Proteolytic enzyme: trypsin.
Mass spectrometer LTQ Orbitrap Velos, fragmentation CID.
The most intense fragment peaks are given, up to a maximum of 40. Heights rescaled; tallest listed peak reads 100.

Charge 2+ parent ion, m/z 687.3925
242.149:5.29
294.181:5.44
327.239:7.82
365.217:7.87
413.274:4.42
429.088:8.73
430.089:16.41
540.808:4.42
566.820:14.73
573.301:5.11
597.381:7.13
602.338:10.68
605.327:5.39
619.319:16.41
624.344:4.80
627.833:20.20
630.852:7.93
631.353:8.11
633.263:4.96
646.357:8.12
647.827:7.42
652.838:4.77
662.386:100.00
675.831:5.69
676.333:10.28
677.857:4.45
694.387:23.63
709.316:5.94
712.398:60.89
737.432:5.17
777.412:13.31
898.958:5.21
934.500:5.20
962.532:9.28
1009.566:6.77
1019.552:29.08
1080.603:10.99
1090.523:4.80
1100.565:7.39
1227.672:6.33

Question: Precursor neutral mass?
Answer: Mass (neutral) 1372.770 Da, computed as (m/z − 1.00728) × 2.

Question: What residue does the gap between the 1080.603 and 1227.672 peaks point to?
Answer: Peak-to-peak difference 147.069; matches phenylalanine (F), residue mass 147.068.

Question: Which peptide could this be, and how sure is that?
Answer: IGAIGGKDPSIAFK - very strong

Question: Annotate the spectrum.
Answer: b3 at 242.149; y2 at 294.181; y3 at 365.217; b12^2 at 540.808; y11^2 at 566.820; y12^2 at 602.338; y13^2 at 630.852; y13^2 M+1 at 631.353; y6 at 662.386; b8-H2O at 694.387; b8 at 712.398; y7 at 777.412; y9 at 962.532; b11 at 1009.566; y10 at 1019.552; b12 at 1080.603; b13 at 1227.672

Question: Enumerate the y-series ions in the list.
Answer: y2, y3, y6, y7, y9, y10, y11, y12 and y13.